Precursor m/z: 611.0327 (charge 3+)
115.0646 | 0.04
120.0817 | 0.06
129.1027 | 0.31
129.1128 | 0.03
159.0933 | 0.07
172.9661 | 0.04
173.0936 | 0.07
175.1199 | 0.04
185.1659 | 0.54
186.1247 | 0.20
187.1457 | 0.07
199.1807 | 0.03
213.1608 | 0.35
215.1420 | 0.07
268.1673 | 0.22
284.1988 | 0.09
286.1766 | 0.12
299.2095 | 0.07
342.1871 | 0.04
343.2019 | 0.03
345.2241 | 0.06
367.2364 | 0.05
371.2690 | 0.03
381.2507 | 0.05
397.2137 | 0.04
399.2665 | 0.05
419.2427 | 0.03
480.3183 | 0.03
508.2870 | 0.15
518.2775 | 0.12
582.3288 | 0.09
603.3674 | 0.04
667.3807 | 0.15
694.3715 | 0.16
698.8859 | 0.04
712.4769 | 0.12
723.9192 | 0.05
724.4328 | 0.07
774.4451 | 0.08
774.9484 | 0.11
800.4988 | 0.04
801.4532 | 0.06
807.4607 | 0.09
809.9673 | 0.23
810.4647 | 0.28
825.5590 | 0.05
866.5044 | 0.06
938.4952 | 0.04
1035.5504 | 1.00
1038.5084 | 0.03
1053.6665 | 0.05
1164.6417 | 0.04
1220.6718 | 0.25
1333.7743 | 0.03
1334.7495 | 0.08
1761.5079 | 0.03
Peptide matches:
#1 VLATLLGKPMLWYVAR [0.99]
Chemical formula: C88H143N21O19S
Calculated mass: 1830.0590 Da
Mass error: +9.4 ppm
Backbone bonds with an ion: 14 of 15
Source protein: Bifunctional protein GlmU (glmU, A0A4P6HQH6)
Precursor neutral mass: 1830.076 Da
Order not fixed by the main ion series: V14-A15
Matched peaks:
m/z 129.1128: imm. R
m/z 159.0933: imm. W
m/z 173.0936: AT internal
m/z 175.1199: y1
m/z 185.1659: a2
m/z 186.1247: GK internal
m/z 187.1457: TL-28 internal
m/z 213.1608: b2
m/z 215.1420: TL internal
m/z 268.1673: LAT-18 internal
m/z 284.1988: b3
m/z 286.1766: LAT internal
m/z 299.2095: LGK internal
m/z 342.1871: PML internal
m/z 345.2241: y3
m/z 367.2364: b4-18
m/z 480.3183: b5-18
m/z 508.2870: y4
m/z 518.2775: y8^2
m/z 582.3288: y9^2
m/z 667.3807: y11^2
m/z 694.3715: y5
m/z 723.9192: y12^2
m/z 774.4451: y13^2
m/z 774.9484: y13^2 isotope
m/z 801.4532: y14-17^2
m/z 807.4607: y6
m/z 809.9673: y14^2
m/z 810.4647: y14^2 isotope
m/z 866.5044: y15^2
m/z 938.4952: y7
m/z 1035.5504: y8
m/z 1220.6718: y10

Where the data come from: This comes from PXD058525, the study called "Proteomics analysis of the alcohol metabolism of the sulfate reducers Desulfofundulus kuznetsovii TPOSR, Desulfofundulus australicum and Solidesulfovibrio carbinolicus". Conditions of this sample: material: cells; genotype: wild type; treatment: electron donor: methanol; dose: 20 mM; medium: sulfate basal medium with cobalt and vitamin B12; time: mid-exponential phase. Peptides were generated by digestion with trypsin. Spectra were acquired by HCD fragmentation; the instrument was Orbitrap Exploris 480.